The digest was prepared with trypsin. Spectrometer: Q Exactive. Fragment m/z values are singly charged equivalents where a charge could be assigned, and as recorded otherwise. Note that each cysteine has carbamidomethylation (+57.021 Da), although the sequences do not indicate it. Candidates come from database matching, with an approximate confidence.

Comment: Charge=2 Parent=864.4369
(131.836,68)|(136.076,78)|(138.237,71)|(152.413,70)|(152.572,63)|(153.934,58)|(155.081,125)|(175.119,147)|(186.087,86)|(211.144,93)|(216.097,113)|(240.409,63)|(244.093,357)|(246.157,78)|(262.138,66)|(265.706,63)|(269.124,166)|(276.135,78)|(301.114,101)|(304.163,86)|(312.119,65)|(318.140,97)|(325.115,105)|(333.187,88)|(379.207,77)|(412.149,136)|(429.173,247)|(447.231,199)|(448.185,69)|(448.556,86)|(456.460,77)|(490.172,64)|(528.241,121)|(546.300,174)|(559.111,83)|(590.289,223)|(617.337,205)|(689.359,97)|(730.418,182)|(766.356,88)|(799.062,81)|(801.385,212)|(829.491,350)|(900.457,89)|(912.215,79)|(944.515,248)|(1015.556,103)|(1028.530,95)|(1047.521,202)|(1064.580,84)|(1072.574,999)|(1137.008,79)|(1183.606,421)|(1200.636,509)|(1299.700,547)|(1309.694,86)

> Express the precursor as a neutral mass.
It comes to 1726.859 Da, via (m/z − 1.00728) × 2.

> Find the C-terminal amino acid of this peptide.
Residue: arginine (R).

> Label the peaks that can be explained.
175.119 = y1+ | 333.187 = y3+ | 447.231 = y4+ | 546.300 = y5+ | 617.337 = y6+ | 730.418 = y7+ | 829.491 = y8+ | 944.515 = y9+ | 1015.556 = y10+ | 1072.574 = y11+ | 1200.636 = y12+ | 1299.700 = y13+ | 244.093 = b2+ | 301.114 = b3+ | 429.173 = b4+ | 528.241 = b5+ | 1183.606 = y12-NH3+ | 412.149 = b4-NH3+ | 216.097 = a2+ | 186.087 = internal GQ

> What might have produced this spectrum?
NEGQVQGADVLAVNGTR
Certainty: 99%
Could also be: none

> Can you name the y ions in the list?
y1, y3, y4, y5, y6, y7, y8, y9, y10, y11, y12 and y13.

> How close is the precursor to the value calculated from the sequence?
Compared with the calculated m/z (864.4372), the error amounts to -0.3 ppm.

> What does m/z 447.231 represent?
The m/z 447.231 peak is y4+, meaning the last 4 residues (NGTR), charge 1+.

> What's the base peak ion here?
The peak at m/z 1072.574 is assigned to y11+, which represents the last 11 residues (GADVLAVNGTR), charge 1+.